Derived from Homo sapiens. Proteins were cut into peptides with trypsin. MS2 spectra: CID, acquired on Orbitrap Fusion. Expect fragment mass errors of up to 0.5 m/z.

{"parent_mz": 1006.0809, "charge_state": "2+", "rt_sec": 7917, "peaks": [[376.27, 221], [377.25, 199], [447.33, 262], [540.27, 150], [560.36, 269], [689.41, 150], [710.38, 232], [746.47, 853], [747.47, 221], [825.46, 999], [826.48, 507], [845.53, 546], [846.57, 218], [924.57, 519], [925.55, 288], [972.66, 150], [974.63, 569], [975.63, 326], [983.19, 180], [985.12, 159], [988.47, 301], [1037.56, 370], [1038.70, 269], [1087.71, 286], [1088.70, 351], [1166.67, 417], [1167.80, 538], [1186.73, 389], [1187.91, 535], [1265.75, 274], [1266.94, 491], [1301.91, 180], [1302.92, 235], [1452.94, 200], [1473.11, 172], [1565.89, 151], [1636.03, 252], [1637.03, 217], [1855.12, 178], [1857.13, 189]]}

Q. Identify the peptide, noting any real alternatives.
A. [+229.1629]-FYK[+42.0106]DVLEVGELAK[+229.1629]
Assignment confidence: high, 99%

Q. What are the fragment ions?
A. b4 (825.46), y5 (746.47), y7 (974.63), y6 (845.53), b5 (924.57), b4 13C (826.48), b7 (1166.67), y9 (1186.73), b6 (1037.56), y7 13C (975.63), b5 13C (925.55), y8 (1087.71), b8 (1265.75), y3 (560.36), b6 13C (1038.70), y2 (447.33), b12 (1636.03), b3 (710.38), y1 (376.27), y5 13C (747.47), y6 13C (846.57), b12 13C (1637.03), b1 (377.25), y10 (1301.91), y4 (689.41), b2 (540.27)

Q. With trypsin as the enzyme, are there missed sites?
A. It has none.